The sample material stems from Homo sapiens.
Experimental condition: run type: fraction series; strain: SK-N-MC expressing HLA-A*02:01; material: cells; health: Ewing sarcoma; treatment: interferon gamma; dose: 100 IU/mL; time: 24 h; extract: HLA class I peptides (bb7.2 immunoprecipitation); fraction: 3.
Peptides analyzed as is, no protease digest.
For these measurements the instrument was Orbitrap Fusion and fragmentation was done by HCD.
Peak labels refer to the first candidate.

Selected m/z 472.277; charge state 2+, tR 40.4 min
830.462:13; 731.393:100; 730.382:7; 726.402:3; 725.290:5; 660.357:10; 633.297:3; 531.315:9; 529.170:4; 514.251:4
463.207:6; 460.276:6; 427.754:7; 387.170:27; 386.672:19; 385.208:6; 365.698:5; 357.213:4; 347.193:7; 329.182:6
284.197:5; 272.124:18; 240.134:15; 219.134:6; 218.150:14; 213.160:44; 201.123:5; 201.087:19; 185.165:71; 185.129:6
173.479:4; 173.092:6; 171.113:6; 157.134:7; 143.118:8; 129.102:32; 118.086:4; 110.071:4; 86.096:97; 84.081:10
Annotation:
- 84.081: immonium K-NH3
- 86.096: immonium L/I
- 143.118: VA-CO internal
- 157.134: AI-CO internal
- 171.113: VA internal
- 173.092: AE-CO internal
- 185.129: AI internal
- 185.165: a2
- 201.087: AE internal
- 201.123: y2-NH3
- 213.160: b2
- 218.150: y2
- 272.124: AEA internal
- 284.197: b3
- 329.182: y3-H2O
- 347.193: y3
- 385.208: AEAI internal
- 427.754: b8 2+
- 460.276: y4
- 531.315: y5
- 660.357: y6
- 726.402: b7
- 731.393: y7
- 830.462: y8
Candidates:
1. IVAEAIEKA (confidence 99%)
Modified residues: none; Chemical formula: C42H74N10O14; Bonds covered: 8 of 8; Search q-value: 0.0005; Species: Homo sapiens; Precursor neutral mass: 942.539 Da